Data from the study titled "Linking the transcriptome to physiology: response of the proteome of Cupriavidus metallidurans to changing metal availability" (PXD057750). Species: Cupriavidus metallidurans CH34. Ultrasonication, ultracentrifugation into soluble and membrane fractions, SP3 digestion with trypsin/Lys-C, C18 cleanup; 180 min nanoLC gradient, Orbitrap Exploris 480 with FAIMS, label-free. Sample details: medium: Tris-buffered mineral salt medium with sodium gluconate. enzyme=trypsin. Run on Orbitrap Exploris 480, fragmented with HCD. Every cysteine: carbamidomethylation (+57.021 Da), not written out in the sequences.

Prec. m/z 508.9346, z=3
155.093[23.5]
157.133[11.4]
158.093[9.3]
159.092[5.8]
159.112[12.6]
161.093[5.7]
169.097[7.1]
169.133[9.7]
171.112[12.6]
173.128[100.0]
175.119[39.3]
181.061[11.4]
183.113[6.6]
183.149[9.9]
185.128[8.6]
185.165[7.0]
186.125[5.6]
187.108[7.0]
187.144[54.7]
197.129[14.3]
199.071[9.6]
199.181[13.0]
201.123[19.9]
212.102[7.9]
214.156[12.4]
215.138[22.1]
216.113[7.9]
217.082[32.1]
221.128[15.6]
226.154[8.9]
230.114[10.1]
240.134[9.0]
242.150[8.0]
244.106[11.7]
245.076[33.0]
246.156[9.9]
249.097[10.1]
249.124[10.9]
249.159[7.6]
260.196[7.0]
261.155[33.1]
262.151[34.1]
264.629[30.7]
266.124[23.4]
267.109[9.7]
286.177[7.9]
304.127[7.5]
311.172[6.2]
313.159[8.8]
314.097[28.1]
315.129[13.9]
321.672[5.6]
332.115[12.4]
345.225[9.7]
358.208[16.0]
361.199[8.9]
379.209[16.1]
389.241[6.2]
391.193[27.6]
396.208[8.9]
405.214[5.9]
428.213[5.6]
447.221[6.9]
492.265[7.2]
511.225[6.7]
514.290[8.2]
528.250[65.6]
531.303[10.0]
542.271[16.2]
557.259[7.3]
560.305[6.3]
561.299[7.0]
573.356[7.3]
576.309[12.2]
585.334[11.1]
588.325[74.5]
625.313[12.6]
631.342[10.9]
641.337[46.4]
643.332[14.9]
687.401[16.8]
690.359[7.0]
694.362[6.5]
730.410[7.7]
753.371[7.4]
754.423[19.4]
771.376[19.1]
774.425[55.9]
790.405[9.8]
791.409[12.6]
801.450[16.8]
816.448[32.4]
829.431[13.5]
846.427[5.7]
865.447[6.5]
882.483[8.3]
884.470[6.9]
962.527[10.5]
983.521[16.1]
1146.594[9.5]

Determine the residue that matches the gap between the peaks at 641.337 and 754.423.
They sit 113.086 apart, and that matches leucine or isoleucine (L/I) (residue mass 113.084).

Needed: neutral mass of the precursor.
Applying (m/z − 1.00728) × 3 yields 1523.782 Da.

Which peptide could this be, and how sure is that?
* HQLYTQLLHESR (almost certain)

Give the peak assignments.
175.119 (y1), 262.151 (y2), 391.193 (y3), 528.250 (y4), 264.629 (y4^2+), 641.337 (y5), 754.423 (y6), 882.483 (y7), 983.521 (y8), 492.265 (y8^2+), 1146.594 (y9), 694.362 (y11^2+), 266.124 (b2), 379.209 (b3), 542.271 (b4), 643.332 (b5), 771.376 (b6), 884.470 (b7), 158.093 (y1-NH3), 511.225 (y4-NH3), 865.447 (y7-NH3), 249.097 (b2-NH3), 361.199 (b3-H2O), 625.313 (b5-H2O), 313.159 (b5-H2O^2+), 753.371 (b6-H2O), 405.214 (int. QLY)

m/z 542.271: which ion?
m/z 542.271: b4, the first 4 residues (HQLY), charge 1+.